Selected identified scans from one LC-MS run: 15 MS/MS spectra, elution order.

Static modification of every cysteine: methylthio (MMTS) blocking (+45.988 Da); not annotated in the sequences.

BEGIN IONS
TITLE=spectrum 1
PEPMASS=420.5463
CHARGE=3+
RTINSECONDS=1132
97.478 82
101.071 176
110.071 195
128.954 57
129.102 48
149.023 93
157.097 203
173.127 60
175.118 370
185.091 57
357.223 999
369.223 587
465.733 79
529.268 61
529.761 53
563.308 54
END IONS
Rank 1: SPQQQQGHPPR
Estimated probability: 90%
Monoisotopic mass: 1258.6167 Da | Precursor mass error: +0.3 ppm
Peaks accounted for:
101.07,immonium Q
110.07,immonium H
157.10,a2
175.12,y1
185.09,b2
369.22,y3
465.73,y8-NH3^2
529.76,y9-NH3^2
563.31,y5

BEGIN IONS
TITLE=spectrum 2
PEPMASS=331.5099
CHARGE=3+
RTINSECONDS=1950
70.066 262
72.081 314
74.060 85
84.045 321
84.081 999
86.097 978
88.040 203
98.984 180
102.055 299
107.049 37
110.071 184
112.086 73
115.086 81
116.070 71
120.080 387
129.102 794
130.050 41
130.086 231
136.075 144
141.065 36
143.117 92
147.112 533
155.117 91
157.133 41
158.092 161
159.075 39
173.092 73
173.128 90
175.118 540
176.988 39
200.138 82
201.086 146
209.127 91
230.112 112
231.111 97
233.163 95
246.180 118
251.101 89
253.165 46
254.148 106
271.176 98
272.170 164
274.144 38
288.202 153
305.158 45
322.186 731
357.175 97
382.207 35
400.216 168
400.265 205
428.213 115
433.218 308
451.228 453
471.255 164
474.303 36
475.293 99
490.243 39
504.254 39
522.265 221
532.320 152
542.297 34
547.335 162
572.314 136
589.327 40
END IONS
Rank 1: AKAEAAEFR
Estimated probability: 99%
Monoisotopic mass: 991.5087 Da | Precursor mass error: -0.8 ppm
Peaks accounted for:
84.05,immonium E-H2O
84.08,immonium K-NH3
102.06,immonium E
112.09,immonium R-NH3
120.08,immonium F
158.09,y1-NH3
175.12,y1
200.14,b2
253.17,b3-H2O
254.15,b3-NH3
271.18,b3
305.16,y2-NH3
322.19,y2
382.21,b4-H2O
400.22,b4
433.22,y3-H2O
451.23,y3
471.26,b5
504.25,y4-H2O
522.27,y4
542.30,b6

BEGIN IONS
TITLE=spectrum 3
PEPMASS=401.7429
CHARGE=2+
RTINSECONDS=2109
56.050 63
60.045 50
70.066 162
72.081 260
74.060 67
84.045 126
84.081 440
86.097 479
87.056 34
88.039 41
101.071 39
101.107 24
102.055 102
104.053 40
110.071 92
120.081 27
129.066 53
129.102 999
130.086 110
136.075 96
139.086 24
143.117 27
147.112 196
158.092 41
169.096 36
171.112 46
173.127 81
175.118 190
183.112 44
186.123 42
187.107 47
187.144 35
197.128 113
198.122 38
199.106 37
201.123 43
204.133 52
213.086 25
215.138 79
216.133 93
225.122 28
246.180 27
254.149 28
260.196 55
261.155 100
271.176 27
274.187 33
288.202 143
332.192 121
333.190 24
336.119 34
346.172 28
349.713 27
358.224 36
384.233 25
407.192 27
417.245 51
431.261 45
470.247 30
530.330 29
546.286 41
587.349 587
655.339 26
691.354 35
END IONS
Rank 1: SKGIEIR
Estimated probability: 99%
Monoisotopic mass: 801.4709 Da | Precursor mass error: +0.5 ppm
Peaks accounted for:
60.05,a1
84.05,immonium E-H2O
84.08,immonium K-NH3
86.10,immonium L/I
101.11,immonium K
102.06,immonium E
158.09,y1-NH3
175.12,y1
198.12,b2-H2O
199.11,b2-NH3
216.13,b2
271.18,y2-NH3
288.20,y2
349.71,y6-NH3^2
358.22,y6^2
417.25,y3
530.33,y4
587.35,y5

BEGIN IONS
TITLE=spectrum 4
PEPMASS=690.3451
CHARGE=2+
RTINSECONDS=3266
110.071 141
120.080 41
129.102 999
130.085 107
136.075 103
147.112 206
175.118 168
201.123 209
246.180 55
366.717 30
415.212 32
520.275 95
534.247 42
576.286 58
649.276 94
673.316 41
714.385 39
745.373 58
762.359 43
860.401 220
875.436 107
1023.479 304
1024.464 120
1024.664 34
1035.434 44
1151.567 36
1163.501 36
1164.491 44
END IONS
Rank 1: DLKYDGNNDVVK
Estimated probability: 99%
Monoisotopic mass: 1378.6729 Da | Precursor mass error: +2.0 ppm
Peaks accounted for:
129.10,y1-H2O
130.09,y1-NH3
136.08,immonium Y
147.11,y1
201.12,a2
246.18,y2
520.28,b4
576.29,y10^2
745.37,y7
860.40,y8
1023.48,y9
1035.43,b9
1151.57,y10

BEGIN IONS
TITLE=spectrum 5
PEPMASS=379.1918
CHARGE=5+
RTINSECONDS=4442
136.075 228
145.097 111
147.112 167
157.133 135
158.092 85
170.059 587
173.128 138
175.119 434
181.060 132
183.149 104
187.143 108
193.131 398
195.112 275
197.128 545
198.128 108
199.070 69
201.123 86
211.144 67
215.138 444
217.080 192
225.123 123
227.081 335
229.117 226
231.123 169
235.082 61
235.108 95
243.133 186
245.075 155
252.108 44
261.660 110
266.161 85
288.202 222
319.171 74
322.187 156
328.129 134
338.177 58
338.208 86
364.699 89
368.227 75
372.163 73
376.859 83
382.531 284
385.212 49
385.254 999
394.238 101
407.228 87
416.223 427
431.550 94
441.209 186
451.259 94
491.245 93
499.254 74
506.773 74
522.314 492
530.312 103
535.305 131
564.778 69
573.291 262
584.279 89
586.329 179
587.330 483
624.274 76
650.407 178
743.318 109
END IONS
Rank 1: EILDEFDENHKHPIR
Estimated probability: 99%
Monoisotopic mass: 1890.9224 Da | Precursor mass error: +0.1 ppm
Peaks accounted for:
158.09,y1-NH3
175.12,y1
183.15,internal-PI-CO
193.13,y3^2
201.12,internal-LD-CO
211.14,internal-PI
215.14,a2
217.08,internal-DE-CO
225.12,b2-H2O
229.12,internal-LD
243.13,b2
245.08,internal-DE
252.11,internal-NH
261.66,y4^2
266.16,internal-HK
288.20,y2
338.21,b3-H2O
368.23,y3-NH3
382.53,y9^3
385.25,y3
394.24,y6^2
431.55,y10^3
451.26,y7^2
506.77,y8-H2O^2
522.31,y4
564.78,y9-NH3^2
573.29,y9^2
650.41,y5

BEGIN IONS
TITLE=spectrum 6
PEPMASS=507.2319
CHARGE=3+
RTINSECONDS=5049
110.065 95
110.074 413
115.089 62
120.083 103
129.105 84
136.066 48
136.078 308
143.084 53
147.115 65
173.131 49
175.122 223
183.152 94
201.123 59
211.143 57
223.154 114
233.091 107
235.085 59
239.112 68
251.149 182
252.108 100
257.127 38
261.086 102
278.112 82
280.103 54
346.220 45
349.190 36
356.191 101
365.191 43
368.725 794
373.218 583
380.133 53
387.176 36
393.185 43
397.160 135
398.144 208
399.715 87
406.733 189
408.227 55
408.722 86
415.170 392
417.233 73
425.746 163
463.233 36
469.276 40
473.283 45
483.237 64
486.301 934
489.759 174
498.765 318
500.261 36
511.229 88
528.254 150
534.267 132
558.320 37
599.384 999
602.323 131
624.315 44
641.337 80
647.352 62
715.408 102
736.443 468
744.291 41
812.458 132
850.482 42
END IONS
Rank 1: THFNEDELANAMK
Estimated probability: 90%
Monoisotopic mass: 1518.6773 Da | Precursor mass error: -2.2 ppm
Peaks accounted for:
110.07,immonium H
120.08,immonium F
147.12,y1
239.11,b2
349.19,y3
463.23,y4
534.27,y5
647.35,y6
744.29,b6

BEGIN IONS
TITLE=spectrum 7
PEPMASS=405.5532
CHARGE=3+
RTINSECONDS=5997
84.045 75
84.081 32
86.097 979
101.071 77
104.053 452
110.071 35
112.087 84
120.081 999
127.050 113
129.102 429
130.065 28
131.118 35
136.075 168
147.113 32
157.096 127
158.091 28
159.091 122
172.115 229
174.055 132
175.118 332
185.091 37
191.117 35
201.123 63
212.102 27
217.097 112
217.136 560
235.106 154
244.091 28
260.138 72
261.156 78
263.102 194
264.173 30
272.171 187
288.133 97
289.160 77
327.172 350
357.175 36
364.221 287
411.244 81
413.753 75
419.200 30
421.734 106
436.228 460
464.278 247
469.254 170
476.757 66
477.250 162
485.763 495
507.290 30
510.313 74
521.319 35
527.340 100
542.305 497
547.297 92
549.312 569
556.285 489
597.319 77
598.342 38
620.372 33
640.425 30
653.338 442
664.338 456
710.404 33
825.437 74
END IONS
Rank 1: MLQDLWRPR
Estimated probability: 99%
Monoisotopic mass: 1213.6390 Da | Precursor mass error: -1.0 ppm
Peaks accounted for:
84.05,immonium Q-NH3
86.10,immonium L/I
101.07,immonium Q
104.05,immonium M
112.09,immonium R-NH3
158.09,y1-NH3
159.09,immonium W
175.12,y1
217.14,a2
272.17,y2
357.18,internal-LQD
364.22,y5^2
411.24,y3-NH3
421.73,y6^2
476.76,y7-H2O^2
477.25,y7-NH3^2
485.76,y7^2
542.31,y8^2
597.32,y4-NH3
710.40,y5-NH3
825.44,y6-NH3

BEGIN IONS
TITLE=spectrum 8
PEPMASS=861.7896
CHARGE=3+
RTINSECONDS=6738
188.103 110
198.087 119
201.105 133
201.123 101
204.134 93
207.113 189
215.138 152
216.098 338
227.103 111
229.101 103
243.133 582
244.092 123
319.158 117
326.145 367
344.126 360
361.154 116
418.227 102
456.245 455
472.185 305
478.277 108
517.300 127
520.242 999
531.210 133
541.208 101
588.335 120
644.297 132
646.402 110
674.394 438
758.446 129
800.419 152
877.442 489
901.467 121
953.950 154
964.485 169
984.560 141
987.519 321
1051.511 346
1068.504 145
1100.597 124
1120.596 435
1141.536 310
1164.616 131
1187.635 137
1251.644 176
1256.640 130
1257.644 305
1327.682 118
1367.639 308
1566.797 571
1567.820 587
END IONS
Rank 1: NTQPVLNLHPAAAPTNDAGLAVVDGK
Estimated probability: 90%
Monoisotopic mass: 2582.3453 Da | Precursor mass error: +0.7 ppm
Peaks accounted for:
188.10,a2
198.09,b2-H2O
201.11,y4-NH3^2
204.13,y2
216.10,b2
244.09,internal-DAG
319.16,y3
326.15,b3-H2O
418.23,y4
478.28,internal-LNLH
517.30,y5
588.34,y6
674.39,internal-PVLNLH
758.45,y8
1120.60,y23^2
1256.64,y13
1327.68,y14
1566.80,y17
Probably co-isolated: PMDQSISSPLFPM[Oxidation]EK, 2+, precursor 861.90. Ions: b2 229.10, b3 344.13, b4 472.19, y4 520.24, y7 877.44, y8 964.49, y9 1051.51

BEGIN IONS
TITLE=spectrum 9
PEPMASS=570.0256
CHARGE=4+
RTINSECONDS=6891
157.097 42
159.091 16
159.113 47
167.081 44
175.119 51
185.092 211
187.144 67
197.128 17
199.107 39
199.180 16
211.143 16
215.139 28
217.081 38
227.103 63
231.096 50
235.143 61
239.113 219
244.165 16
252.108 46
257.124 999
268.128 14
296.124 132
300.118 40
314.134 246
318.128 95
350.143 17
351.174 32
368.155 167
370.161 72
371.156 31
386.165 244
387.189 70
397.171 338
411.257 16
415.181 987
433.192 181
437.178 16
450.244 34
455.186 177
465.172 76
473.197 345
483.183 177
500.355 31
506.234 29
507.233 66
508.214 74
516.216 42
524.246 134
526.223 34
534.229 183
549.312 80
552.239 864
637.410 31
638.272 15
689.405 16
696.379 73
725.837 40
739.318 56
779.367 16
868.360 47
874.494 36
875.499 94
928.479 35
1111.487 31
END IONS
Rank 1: NHVVVFMPEIDKETMGGSMR
Estimated probability: 90%
Monoisotopic mass: 2276.0752 Da | Precursor mass error: -0.8 ppm
Peaks accounted for:
175.12,y1
252.11,b2
351.17,b3
370.16,y7^2
450.24,b4
507.23,y5
549.31,b5
638.27,y6
696.38,b6
725.84,y13^2
739.32,y7
868.36,y8
1111.49,y10

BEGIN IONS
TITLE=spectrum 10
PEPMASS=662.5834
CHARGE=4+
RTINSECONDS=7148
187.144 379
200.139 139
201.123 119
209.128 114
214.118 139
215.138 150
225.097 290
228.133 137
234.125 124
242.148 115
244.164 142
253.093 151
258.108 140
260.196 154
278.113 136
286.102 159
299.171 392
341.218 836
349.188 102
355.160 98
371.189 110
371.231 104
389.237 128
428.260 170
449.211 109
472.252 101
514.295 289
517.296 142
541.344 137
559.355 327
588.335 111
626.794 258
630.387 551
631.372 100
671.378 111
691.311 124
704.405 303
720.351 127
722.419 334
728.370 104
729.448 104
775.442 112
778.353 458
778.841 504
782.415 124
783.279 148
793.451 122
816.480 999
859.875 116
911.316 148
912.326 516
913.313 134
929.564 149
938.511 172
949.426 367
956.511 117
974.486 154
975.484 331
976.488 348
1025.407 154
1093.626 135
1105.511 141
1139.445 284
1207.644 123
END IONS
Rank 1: SSEYYSRPHPVHDYISVLQELK
Estimated probability: 90%
Monoisotopic mass: 2646.3078 Da | Precursor mass error: -1.3 ppm
Peaks accounted for:
260.20,y2
286.10,b3-H2O
341.22,internal-VLQ
371.19,internal-LQE
371.23,y3-H2O
389.24,y3
449.21,internal-PVHD
517.30,y4
630.39,y5
729.45,y6
778.35,b13^2
816.48,y7
859.88,b14^2
929.56,y8
1207.64,y10

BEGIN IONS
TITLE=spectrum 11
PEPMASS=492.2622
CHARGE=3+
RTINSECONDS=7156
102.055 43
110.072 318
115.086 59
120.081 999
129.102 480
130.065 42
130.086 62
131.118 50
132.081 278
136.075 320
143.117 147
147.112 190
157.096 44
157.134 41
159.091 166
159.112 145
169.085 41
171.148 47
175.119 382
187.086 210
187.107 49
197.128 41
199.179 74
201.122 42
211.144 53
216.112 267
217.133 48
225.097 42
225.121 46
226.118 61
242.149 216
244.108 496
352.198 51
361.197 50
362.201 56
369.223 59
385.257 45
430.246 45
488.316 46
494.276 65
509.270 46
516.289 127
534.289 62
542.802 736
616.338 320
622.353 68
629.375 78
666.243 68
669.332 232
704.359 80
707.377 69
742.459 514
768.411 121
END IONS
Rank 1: GWFPQNFGRPLR
Estimated probability: 99%
Monoisotopic mass: 1473.7630 Da | Precursor mass error: +1.2 ppm
Peaks accounted for:
120.08,immonium F
159.09,immonium W
175.12,y1
211.14,internal-PL
216.11,a2
226.12,internal-PQ
244.11,b2
361.20,internal-FGR
385.26,y3
430.25,y7^2
494.28,y8^2
534.29,y9-NH3^2
542.80,y9^2
616.34,y10^2

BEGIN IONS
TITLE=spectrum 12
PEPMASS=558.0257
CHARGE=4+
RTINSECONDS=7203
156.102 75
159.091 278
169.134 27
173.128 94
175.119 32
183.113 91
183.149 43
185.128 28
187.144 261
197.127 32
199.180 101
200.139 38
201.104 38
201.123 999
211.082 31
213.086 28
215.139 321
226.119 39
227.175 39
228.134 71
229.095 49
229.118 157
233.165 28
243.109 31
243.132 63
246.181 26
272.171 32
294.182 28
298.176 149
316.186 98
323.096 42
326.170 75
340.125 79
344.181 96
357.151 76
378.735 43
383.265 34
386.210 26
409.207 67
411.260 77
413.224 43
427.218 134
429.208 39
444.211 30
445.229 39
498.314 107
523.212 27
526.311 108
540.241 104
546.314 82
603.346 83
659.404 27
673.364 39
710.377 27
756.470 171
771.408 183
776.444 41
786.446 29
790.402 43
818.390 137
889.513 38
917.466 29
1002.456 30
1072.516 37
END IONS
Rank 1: DIDLAKDEEKDWPQNWVK
Estimated probability: 90%
Monoisotopic mass: 2228.0750 Da | Precursor mass error: -0.6 ppm
Peaks accounted for:
159.09,immonium W
201.12,a2
229.12,b2
246.18,y2
386.21,y6^2
444.21,internal-AKDE
771.41,y6
1072.52,y8

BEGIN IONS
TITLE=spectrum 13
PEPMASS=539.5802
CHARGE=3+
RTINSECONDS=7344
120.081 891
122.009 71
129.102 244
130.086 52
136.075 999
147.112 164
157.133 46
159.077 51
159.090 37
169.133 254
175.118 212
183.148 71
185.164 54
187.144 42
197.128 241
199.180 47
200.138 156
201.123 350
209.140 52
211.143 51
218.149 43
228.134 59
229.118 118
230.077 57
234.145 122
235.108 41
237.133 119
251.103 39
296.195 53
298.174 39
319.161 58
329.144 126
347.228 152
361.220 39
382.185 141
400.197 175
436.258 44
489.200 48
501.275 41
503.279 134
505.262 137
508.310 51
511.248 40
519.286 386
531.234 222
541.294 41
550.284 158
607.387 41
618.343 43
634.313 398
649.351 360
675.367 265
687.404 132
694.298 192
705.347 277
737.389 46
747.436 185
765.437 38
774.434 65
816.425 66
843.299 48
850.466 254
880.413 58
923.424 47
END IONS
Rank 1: HVYMYCVDNVLSK
Estimated probability: 99%
Monoisotopic mass: 1615.7197 Da | Precursor mass error: -0.6 ppm
Peaks accounted for:
129.10,y1-H2O
130.09,y1-NH3
136.08,immonium Y
147.11,y1
209.14,a2
234.15,y2
237.13,b2
329.14,internal-VDN
347.23,y3
382.19,b3-H2O
400.20,b3
531.23,b4
675.37,y6
694.30,b5
774.43,y7
843.30,b6
923.42,y8

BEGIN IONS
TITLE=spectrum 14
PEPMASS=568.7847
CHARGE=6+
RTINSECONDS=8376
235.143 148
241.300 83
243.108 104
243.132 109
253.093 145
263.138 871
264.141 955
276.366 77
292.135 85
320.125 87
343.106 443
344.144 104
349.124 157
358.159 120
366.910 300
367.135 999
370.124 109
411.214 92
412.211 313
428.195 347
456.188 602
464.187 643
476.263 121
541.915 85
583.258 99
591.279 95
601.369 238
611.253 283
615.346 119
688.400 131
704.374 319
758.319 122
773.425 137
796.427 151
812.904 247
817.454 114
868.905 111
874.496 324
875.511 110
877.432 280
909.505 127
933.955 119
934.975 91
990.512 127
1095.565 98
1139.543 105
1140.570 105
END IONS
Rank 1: HDNPFFTDLNQVLIEDELKNHDKNELNR
Estimated probability: 90%
Monoisotopic mass: 3406.6542 Da | Precursor mass error: +3.0 ppm
Peaks accounted for:
253.09,b2
349.12,b3-H2O
358.16,internal-IED
367.14,b3
464.19,b4
583.26,a5
611.25,b5
758.32,b6
773.43,y6
812.90,y13^2
868.91,y14-NH3^2
877.43,y14^2
933.96,y15^2
990.51,y16^2
1095.57,y18-NH3^2
1139.54,y9

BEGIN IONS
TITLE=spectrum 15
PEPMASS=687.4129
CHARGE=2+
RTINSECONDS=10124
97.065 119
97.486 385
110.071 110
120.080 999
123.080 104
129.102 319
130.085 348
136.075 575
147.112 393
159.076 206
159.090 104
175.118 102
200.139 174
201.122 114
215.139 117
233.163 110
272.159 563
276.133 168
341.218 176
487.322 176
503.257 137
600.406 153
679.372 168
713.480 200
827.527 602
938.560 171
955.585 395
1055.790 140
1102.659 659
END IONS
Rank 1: TGIFQNLINLLK
Estimated probability: 99%
Monoisotopic mass: 1372.8078 Da | Precursor mass error: +2.5 ppm
Peaks accounted for:
120.08,immonium F
129.10,y1-H2O
130.09,y1-NH3
147.11,y1
159.08,b2
272.16,b3
276.13,internal-FQ
341.22,internal-NLI
487.32,y4
503.26,internal-IFQN
600.41,y5
827.53,y7
938.56,y8-NH3
955.59,y8
1102.66,y9

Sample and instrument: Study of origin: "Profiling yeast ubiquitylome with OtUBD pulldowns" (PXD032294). The sample originates from Saccharomyces cerevisiae. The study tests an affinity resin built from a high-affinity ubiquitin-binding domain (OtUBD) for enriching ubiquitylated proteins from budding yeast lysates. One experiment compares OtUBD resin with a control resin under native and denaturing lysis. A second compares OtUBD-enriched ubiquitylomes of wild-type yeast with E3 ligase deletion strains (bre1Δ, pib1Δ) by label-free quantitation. Recorded for this sample: material: whole cell lysate, affinity pulldown eluate; medium: YPD; time: mid-exponential phase. The enzyme used for digestion was trypsin. Mass spectrometer used: Q Exactive.